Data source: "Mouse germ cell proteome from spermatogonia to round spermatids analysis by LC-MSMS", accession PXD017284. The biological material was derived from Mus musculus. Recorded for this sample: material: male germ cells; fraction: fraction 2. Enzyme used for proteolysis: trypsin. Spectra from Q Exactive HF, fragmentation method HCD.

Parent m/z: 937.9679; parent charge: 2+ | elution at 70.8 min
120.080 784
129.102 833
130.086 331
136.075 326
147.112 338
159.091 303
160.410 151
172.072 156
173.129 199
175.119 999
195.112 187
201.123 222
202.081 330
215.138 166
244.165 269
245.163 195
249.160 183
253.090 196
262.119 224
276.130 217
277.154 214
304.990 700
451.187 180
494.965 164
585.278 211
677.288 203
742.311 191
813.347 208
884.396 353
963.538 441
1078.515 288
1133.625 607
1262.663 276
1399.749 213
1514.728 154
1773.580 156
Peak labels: 175.119: y1 +R, 963.538: y8, 1133.625: y10 +AV, 1262.663: y11 +E, 1399.749: y12 +H, 262.119: b2 +FN, 742.311: b6, 813.347: b7 +A, 120.080: imm. F, 136.075: imm. Y
Best hit: FNVDHEAVLDNVLYAR - fairly confident
Mass error: -5.9 ppm
Bond coverage: 7 of 15
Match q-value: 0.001
Measured neutral mass: 1873.921 Da
Stretches of unproven order: F1-N2, V3-D4, L9-A15